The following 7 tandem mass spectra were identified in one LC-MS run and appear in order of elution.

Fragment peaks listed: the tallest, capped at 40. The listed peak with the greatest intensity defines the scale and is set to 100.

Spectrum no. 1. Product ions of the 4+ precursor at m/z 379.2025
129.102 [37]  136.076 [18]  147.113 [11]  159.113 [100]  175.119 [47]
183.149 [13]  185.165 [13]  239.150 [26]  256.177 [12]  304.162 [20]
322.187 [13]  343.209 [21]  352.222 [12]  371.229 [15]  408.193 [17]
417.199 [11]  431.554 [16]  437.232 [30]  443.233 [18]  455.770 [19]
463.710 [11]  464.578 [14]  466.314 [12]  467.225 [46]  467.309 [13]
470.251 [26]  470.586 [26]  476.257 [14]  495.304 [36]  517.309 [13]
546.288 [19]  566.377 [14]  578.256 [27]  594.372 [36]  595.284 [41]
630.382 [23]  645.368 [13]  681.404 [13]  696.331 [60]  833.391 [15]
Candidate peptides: {"SVRPLQHTQYER": "99%"}
Assignments: a2 159.113 | y5 696.331 | y1 175.119 | y3 467.225 | y4 595.284 | internal-RPLQ 495.304 | y4-NH3 578.256 | b3 343.209 | y2 304.162 | imm. Y 136.076 | y10³⁺ 443.233 | y6-H2O²⁺ 408.193 | y6 833.391 | y11³⁺ 476.257 | b6 681.404 | internal-VR 256.177 | internal-VRPL 466.314 | y6²⁺ 417.199

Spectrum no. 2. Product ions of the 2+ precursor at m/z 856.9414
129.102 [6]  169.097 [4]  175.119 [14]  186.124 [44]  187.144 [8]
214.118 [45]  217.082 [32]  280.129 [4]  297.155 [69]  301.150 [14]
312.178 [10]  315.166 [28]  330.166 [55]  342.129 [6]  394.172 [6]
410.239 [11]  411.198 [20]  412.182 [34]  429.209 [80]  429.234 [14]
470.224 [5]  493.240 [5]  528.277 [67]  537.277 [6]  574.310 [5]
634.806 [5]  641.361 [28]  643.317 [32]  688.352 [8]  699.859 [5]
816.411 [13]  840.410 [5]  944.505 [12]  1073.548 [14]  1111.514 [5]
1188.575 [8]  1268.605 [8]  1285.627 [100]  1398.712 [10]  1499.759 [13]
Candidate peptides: {"NVTLPDEKQNYVHR": "99%"}
Assignments: y10 1285.627 | b3-H2O 297.155 | y8-H2O²⁺ 528.277 | b2 214.118 | a2 186.124 | y10²⁺ 643.317 | b3 315.166 | y8 1073.548 | y1 175.119 | y6 816.411 | y12 1499.759 | y7 944.505 | b4-H2O 410.239 | y2 312.178 | y11 1398.712 | y10-NH3 1268.605 | y5 688.352 | y9 1188.575 | internal-PDE 342.129 | y8²⁺ 537.277 | y4 574.310 | internal-PDEK 470.224 | y10-NH3²⁺ 634.806 | y11²⁺ 699.859

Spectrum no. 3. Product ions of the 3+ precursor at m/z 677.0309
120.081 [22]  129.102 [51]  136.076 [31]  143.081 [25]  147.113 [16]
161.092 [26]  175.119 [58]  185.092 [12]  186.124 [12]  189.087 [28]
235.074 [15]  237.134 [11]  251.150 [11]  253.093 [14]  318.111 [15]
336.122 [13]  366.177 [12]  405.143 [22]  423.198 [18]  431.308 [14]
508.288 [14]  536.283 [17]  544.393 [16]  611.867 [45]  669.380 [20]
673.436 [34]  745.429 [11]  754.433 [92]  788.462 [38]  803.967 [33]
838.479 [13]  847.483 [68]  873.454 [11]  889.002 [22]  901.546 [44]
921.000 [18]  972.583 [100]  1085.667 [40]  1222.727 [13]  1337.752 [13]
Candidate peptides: {"STM[+15.9949]SVGIDHLALDEIKKR": "99%"}
Assignments: y8 972.583 | y13²⁺ 754.433 | y15²⁺ 847.483 | y1 175.119 | y10²⁺ 611.867 | y7 901.546 | y9 1085.667 | y6 788.462 | y5 673.436 | y14²⁺ 803.967 | b2 189.087 | a2 161.092 | y16-CH4SO²⁺ 889.002 | b4-H2O 405.143 | y11²⁺ 669.380 | y16²⁺ 921.000 | internal-GIDH 423.198 | y4 544.393 | internal-M[+15.9949]S 235.074 | b3-H2O 318.111 | internal-DH 253.093 | y3 431.308 | y10 1222.727 | y11 1337.752 | b3 336.122 | y15-H2O²⁺ 838.479 | internal-IDH 366.177 | internal-HL 251.150 | y13-H2O²⁺ 745.429

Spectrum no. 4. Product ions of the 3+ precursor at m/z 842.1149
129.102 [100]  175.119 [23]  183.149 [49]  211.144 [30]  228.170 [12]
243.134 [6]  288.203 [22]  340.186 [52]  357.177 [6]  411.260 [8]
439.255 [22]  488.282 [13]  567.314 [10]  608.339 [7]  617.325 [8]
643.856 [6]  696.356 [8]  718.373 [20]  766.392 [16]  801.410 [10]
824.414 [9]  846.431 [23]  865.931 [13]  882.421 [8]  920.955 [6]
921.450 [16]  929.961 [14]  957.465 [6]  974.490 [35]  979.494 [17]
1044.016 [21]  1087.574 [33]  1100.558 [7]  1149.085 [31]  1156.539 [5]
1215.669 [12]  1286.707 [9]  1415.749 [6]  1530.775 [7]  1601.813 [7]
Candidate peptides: {"KVPLEVQEADEAKLQQTEAELR": "99%"}
Assignments: internal-PLE 340.186 | y8 974.490 | y9 1087.574 | y20²⁺ 1149.085 | b2-NH3 211.144 | y7 846.431 | y1 175.119 | y2 288.203 | internal-VPLE 439.255 | y18²⁺ 1044.016 | y6 718.373 | y17²⁺ 979.494 | y20³⁺ 766.392 | y16-NH3²⁺ 921.450 | y16²⁺ 929.961 | y4 488.282 | y15²⁺ 865.931 | b2 228.170 | y10 1215.669 | y14²⁺ 801.410 | internal-PLEVQ 567.314 | y11 1286.707 | y5 617.325 | internal-PLEVQE 696.356 | y19²⁺ 1100.558 | y13 1530.775 | y10²⁺ 608.339 | y14 1601.813 | y8-NH3 957.465 | y16-H2O²⁺ 920.955 | y12 1415.749 | y11²⁺ 643.856 | internal-LE 243.134 | internal-EVQ 357.177

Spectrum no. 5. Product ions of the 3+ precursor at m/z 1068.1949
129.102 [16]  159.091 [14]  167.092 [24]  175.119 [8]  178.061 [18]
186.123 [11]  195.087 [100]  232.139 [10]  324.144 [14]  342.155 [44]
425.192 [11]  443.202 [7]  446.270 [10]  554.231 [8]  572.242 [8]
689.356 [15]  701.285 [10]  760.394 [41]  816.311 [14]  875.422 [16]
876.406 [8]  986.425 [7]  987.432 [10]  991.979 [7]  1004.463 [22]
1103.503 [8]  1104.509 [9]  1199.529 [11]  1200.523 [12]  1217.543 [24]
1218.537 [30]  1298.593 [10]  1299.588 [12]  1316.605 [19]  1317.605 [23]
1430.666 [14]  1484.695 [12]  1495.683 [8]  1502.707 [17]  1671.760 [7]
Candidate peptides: {"[+42.0106]-HFTEEDKATITSLWGKVNVEDAGGETLGR": "90%"}
Assignments: y8 760.394 | y10 1004.463 | y9 875.422 | y7 689.356 | imm. W 159.091 | b11-NH3 iso1 1299.588 | b11-NH3 1298.593 | y4 446.270 | y2 232.139 | y10-NH3 987.432 | y1 175.119

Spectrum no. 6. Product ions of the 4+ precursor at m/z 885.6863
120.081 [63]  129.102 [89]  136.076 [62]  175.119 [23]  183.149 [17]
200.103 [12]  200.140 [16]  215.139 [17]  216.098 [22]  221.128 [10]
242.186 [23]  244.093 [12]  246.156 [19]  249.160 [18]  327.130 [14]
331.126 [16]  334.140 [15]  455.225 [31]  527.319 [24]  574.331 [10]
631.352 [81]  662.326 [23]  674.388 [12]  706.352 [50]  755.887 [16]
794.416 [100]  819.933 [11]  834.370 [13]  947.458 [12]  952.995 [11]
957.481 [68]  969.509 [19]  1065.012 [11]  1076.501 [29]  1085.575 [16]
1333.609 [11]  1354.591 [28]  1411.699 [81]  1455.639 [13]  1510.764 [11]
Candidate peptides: {"[+43.0058]-ASQNSFRIEYDTFGELKVPNDKYYGAQTVR": "99%"}
Assignments: y7 794.416 | y6 631.352 | y12 1411.699 | y8 957.481 | imm. F 120.081 | imm. Y 136.076 | y12²⁺ 706.352 | internal-PNDK 455.225 | b11 1354.591 | y1 175.119 | internal-LK 242.186 | internal-SQ 216.098 | y17²⁺ 969.509 | y9 1085.575 | y13²⁺ 755.887 | internal-FGE 334.140 | internal-PND 327.130 | b12 1455.639 | internal-AQ 200.103 | b18²⁺ 1065.012 | y14²⁺ 819.933 | y13 1510.764 | y5 574.331

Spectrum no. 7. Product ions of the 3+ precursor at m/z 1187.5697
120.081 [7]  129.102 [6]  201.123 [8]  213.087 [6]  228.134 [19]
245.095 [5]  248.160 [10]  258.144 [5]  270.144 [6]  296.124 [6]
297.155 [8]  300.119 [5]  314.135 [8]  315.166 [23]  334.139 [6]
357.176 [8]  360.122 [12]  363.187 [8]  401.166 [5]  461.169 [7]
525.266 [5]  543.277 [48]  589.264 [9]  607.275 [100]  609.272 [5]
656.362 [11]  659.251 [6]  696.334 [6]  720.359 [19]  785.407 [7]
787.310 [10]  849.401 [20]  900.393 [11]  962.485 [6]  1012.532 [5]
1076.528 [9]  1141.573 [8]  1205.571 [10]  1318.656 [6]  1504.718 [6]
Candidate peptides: {"GGLSPDTSEEQIKEYFGAFGEIENIELPM[+15.9949]DTK": "90%"}
Assignments: y5 607.275 | y5-CH4SO 543.277 | b4 315.166 | y7 849.401 | y6 720.359 | b3 228.134 | internal-PM[+15.9949]D 360.122 | y6-CH4SO 656.362 | y10 1205.571 | y2 248.160 | y5-H2O 589.264 | y9 1076.528 | internal-PDT 314.135 | internal-IEN 357.176 | b4-H2O 297.155 | internal-LS 201.123 | y3 363.187 | y10-CH4SO 1141.573 | imm. F 120.081 | y7-CH4SO 785.407 | internal-PM[+15.9949]DT 461.169 | internal-PDTSEE 659.251 | y11 1318.656 | internal-FGE 334.139 | y1-H2O 129.102 | y13 1504.718 | y8 962.485 | internal-PDT-H2O 296.124 | internal-PD 213.087 | internal-SPD 300.119 | internal-SPDT 401.166 | y9-CH4SO 1012.532 | internal-PM[+15.9949] 245.095 | internal-KE 258.144

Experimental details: The sample under study is from Homo sapiens. Sample conditions: clinical group: histologically normal; time: fetal; material: liver; extract: basic reversed-phase peptide fractionation; method: basic reversed-phase fractionation, LTQ Orbitrap Elite; fraction: 34. Fragmentation = HCD.